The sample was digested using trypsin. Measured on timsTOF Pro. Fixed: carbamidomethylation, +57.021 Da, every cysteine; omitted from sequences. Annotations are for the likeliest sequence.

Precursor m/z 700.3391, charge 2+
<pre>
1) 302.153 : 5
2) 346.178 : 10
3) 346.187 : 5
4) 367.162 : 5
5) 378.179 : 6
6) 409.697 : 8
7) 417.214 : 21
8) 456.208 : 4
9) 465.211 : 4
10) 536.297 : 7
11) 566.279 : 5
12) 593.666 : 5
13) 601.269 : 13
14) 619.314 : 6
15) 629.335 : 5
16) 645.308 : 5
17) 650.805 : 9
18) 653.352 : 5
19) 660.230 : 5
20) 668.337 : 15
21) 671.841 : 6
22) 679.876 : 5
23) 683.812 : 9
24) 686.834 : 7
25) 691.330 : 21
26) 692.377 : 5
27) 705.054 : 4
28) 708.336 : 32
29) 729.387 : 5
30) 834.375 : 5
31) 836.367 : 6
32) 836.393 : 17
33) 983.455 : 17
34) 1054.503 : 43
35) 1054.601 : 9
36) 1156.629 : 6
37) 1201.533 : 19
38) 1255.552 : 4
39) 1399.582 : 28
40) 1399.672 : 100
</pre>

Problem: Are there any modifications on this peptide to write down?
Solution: Yes, oxidation on M3.

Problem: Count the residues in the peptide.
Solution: It contains 12 residues.

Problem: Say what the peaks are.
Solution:
378.18	y3 +ACK
708.34	y6 +TQT
836.39	y7 +Q
983.46	y8 +F
1054.50	y9 +A
1201.53	y10 +M[Oxidation]
601.27	y10++
650.81	y11++ +V
346.18	b3 +VVM[Oxidation]
417.21	b4 +A
409.70	y7-H2O++
729.39	b7-CH4SO
668.34	precursor-CH4SO++
691.33	precursor-H2O++
1399.67	precursor

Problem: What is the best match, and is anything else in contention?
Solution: VVM[Oxidation]AFQTQTACK (99%)

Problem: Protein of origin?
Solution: Apolipoprotein M (A0A8C7VQX7, Oncorhynchus mykiss), residues 132 to 143 (not unique: other genes encoding it, 1).

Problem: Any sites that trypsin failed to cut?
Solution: No, none.